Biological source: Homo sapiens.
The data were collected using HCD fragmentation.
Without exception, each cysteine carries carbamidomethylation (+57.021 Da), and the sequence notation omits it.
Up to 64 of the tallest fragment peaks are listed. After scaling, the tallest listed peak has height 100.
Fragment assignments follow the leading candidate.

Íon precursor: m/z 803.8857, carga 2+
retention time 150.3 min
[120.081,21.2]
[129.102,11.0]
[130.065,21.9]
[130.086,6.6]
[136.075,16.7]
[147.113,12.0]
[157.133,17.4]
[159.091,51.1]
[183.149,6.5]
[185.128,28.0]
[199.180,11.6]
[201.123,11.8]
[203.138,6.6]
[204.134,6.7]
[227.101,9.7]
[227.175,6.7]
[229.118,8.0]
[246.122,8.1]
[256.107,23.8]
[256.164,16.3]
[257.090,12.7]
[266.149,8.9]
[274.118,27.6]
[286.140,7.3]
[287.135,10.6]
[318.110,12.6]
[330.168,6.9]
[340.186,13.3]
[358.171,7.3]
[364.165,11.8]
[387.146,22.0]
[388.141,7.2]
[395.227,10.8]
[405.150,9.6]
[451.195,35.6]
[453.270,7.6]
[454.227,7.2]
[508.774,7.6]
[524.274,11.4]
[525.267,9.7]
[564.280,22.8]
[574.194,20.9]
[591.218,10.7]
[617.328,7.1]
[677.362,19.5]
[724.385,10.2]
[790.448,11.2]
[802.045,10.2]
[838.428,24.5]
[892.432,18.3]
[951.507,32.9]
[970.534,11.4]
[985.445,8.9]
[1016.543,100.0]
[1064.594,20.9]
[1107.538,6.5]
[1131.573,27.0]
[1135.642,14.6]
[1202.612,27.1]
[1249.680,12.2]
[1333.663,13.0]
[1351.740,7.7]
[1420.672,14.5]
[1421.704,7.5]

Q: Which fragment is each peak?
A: y1-H2O = 129.102 | y1-NH3 = 130.086 | y1 = 147.113 | imm W = 159.091 | int(LL-CO) = 199.180 | int(LS) = 201.123 | y2 = 204.134 | int(PE) = 227.101 | int(LL) = 227.175 | a2 = 246.122 | b2-H2O = 256.107 | b2 = 274.118 | int(MAD) = 318.110 | int(PEL) = 340.186 | y3 = 364.165 | b3-H2O = 387.146 | y4 = 451.195 | int(PELL) = 453.270 | y9++ = 508.774 | y5 = 564.280 | b5 = 591.218 | y6 = 677.362 | y7 = 790.448 | y9 = 1016.543 | y10 = 1131.573 | y11 = 1202.612 | y12 = 1333.663 | y13 = 1420.672

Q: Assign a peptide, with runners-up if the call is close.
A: WSMADPELLLSCGK
ID confidence: 99%
Could also be: none

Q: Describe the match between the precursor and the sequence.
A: The expected m/z is 803.8838, making the error +2.3 ppm.

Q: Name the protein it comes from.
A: Protein transport protein Sec31A (SEC31A, O94979), residues 268 to 281.

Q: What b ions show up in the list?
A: b2 and b5.